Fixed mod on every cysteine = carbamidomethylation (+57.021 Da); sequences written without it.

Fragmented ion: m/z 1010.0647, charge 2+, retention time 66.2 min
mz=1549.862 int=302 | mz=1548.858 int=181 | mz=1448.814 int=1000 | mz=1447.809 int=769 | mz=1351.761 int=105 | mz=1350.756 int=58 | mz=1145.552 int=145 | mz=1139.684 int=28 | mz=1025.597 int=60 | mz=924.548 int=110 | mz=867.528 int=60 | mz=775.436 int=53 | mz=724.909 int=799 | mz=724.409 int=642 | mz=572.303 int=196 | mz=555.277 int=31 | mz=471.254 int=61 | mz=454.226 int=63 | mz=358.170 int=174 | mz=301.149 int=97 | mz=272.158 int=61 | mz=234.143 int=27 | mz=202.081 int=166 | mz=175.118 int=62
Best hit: SNVGITPPDITGPGPIGLVSK
Certainty: 0.99
Formula: C90H151N23O29; Theoretical neutral mass: 2018.1048 Da; Precursor error: +5.0 ppm; Matched intensity: 92%; Cleavages seen: 10 of 20; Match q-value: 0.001; Precursor neutral mass: 2018.115 Da; Stretches of unproven order: S1-N2, P8-I10, P13-V19, S20-K21
Assigned peaks: 202.081 is b2, 234.143 is y2, 272.158 is internal GIT, 301.149 is b3, 358.170 is b4, 454.226 is b5-NH3, 471.254 is b5, 555.277 is b6-NH3, 572.303 is b6, 724.409 is y15^2, 724.909 is y15^2 M+1, 867.528 is y9, 924.548 is y10, 1025.597 is y11, 1350.756 is y14, 1447.809 is y15, 1448.814 is y15 M+1, 1548.858 is y16, 1549.862 is y16 M+1

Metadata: The proteins had been digested by trypsin. The mass spectrometer used for acquisition was Q Exactive.